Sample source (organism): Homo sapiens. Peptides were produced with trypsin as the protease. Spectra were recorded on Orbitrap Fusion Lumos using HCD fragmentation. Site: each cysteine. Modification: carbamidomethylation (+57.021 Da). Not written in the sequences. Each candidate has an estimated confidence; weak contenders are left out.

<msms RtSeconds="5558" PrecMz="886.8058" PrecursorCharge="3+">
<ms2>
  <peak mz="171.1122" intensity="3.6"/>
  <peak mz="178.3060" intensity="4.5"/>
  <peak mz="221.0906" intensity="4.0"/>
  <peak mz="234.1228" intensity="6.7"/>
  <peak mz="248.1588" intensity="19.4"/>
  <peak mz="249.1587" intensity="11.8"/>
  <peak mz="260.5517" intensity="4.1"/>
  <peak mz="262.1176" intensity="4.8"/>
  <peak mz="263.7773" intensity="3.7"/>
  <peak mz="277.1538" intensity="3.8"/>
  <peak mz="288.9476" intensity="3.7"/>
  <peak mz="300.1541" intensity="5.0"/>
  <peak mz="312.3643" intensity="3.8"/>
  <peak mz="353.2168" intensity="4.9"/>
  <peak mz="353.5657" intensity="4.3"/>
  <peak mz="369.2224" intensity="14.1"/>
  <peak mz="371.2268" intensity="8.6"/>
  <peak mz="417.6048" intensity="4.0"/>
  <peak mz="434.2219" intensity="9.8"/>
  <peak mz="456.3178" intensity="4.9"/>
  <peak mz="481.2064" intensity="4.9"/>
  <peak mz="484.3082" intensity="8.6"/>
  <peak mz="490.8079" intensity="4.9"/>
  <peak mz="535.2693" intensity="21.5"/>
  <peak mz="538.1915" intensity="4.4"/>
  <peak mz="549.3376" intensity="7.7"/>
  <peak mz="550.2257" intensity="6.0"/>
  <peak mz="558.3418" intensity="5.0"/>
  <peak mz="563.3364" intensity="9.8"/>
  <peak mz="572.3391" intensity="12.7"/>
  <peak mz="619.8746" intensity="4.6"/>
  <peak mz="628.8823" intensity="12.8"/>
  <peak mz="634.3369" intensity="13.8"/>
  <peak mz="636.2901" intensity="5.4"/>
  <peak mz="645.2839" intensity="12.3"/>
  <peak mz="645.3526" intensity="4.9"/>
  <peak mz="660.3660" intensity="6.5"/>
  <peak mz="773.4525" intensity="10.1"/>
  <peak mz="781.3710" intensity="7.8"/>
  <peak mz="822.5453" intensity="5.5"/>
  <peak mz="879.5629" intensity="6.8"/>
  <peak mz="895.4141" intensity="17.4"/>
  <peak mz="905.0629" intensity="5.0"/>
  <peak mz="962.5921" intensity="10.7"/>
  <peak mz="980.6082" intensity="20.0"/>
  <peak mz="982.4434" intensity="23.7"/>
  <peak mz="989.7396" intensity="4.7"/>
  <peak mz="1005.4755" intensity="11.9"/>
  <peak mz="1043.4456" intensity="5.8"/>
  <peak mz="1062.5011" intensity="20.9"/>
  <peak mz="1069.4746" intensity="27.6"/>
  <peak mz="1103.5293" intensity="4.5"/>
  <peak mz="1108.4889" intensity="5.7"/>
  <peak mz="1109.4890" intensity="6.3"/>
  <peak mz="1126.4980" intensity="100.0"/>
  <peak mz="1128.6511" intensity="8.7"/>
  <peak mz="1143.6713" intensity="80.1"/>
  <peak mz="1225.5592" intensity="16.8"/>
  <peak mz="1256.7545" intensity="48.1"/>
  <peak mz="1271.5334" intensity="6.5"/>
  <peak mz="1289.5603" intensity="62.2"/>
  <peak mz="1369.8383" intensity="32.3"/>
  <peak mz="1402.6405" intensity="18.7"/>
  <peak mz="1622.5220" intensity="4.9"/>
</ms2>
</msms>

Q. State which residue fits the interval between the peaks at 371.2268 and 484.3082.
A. The residue matching the gap of 113.0814 is leucine or isoleucine (L/I), residue mass 113.0841.

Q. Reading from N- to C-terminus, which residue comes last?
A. K, lysine.

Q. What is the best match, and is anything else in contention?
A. GLSLLKPLGTYILYGSSNM(+15.99)VTGETK
Estimated confidence: confident

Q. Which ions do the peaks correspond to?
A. 171.1122 (b2) | 221.0906 (int YG) | 248.1588 (y2) | 249.1587 (int YI-CO) | 277.1538 (int YI) | 353.2168 (b4-H2O) | 371.2268 (b4) | 434.2219 (y4) | 456.3178 (a5) | 484.3082 (b5) | 490.8079 (b10++) | 535.2693 (y5) | 563.3364 (b11-H2O++) | 572.3391 (b11++) | 619.8746 (b12-H2O++) | 628.8823 (b12++) | 634.3369 (y6) | 645.2839 (y12++) | 645.3526 (int PLGTYI) | 781.3710 (y7) | 822.5453 (b8) | 879.5629 (b9) | 895.4141 (y8) | 962.5921 (b10-H2O) | 980.6082 (b10) | 982.4434 (y9) | 1005.4755 (y10-CH4SO) | 1062.5011 (y11-CH4SO) | 1069.4746 (y10) | 1108.4889 (y11-H2O) | 1109.4890 (y11-H2O iso1) | 1126.4980 (y11) | 1143.6713 (b11) | 1225.5592 (y12-CH4SO) | 1256.7545 (b12) | 1289.5603 (y12) | 1369.8383 (b13) | 1402.6405 (y13)

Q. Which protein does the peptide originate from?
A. Synaptic vesicle membrane protein VAT-1 homolog-like (VAT1L, Q9HCJ6), residues 262 to 286.

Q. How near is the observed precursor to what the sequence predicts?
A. Theoretical m/z 886.8068; mass error -1.1 ppm.

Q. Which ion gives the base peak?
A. m/z 1126.4980 is identified as y11, representing the last 11 residues (GSSNMVTGETK), charge 1+.

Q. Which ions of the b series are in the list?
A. b2, b4, b5, b8, b9, b10, b11, b12 and b13.